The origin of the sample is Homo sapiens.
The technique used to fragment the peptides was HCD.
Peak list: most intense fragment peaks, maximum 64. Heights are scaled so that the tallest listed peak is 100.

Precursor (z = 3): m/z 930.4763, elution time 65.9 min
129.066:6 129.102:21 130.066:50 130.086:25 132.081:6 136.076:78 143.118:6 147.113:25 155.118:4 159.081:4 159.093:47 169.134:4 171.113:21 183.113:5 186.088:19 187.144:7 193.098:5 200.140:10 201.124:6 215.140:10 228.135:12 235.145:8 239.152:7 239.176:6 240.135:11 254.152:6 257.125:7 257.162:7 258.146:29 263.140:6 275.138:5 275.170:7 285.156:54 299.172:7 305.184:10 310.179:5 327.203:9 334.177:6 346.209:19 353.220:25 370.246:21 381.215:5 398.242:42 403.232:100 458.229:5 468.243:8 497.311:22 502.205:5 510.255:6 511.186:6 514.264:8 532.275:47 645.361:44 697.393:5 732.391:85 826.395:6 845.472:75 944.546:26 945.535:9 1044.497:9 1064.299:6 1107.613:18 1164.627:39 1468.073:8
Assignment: VANLVEADYSYWTLGYVISLEGAQK
Confidence in the match: very strong, 99%
Molecular formula: C129H193N29O40 | Mass error: +4.0 ppm | Bonds covered: 16 of 24 | Protein: Procollagen galactosyltransferase 2 (COLGALT2, Q8IYK4) | Location: 485-509 | Order not fixed by the main ion series: V1-A2, E6-A7, D8-L14
Peaks accounted for:
147.11,y(1)
275.17,y(2)
346.21,y(3)
403.23,y(4)
532.28,y(5)
645.36,y(6)
732.39,y(7)
845.47,y(8)
944.55,y(9)
1107.61,y(10)
1164.63,y(11)
171.11,b(2)
285.16,b(3)
398.24,b(4)
497.31,b(5)
697.39,b(7)
129.10,y(1)-H2O
130.09,y(1)-NH3
258.15,y(2)-NH3
514.26,y(5)-H2O
381.22,b(4)-NH3
1044.50,b(10)-H2O
143.12,a(2)
257.16,a(3)
370.25,a(4)
129.07,internal GA
183.11,internal IS-H2O
186.09,internal AN
187.14,internal TL-CO
200.14,internal NL-CO
201.12,internal IS
215.14,internal TL
228.14,internal NL
235.15,internal YV-CO
257.13,internal GAQ
263.14,internal YV
299.17,internal ANL
327.20,internal NLV
334.18,internal LGY
136.08,imm. Y
159.09,imm. W